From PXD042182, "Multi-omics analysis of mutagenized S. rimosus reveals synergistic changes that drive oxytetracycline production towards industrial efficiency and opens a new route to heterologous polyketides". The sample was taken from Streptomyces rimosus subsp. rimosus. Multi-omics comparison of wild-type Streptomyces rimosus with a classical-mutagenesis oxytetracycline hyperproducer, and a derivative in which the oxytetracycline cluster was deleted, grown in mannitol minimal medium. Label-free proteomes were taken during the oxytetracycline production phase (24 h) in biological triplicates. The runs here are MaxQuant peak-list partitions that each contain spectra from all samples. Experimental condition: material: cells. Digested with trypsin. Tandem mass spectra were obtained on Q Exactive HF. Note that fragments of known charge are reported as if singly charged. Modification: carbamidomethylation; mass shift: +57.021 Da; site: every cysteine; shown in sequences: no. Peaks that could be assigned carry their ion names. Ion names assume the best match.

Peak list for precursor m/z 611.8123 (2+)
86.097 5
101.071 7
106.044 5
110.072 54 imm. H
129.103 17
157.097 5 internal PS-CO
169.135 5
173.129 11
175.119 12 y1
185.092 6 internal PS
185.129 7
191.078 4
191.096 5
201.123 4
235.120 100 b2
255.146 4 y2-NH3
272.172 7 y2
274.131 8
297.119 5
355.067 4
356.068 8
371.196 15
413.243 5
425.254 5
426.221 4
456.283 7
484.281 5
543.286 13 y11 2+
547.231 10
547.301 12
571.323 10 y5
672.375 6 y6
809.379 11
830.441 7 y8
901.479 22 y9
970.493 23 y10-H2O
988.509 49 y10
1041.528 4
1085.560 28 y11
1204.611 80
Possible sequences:
* HPSAGTTPTTPR	high
Modified residues: none; Elemental formula: C51H83N17O18; Theoretical neutral mass: 1221.6102 Da; Error: -0.1 ppm; Share of listed intensity explained: 58%; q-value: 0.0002; Protein: Phosphoserine phosphatase RsbP (rsbP1, A0ABY3YU87); Taxon: Streptomyces rimosus; Order taken from the database: G5-T6, P8-T10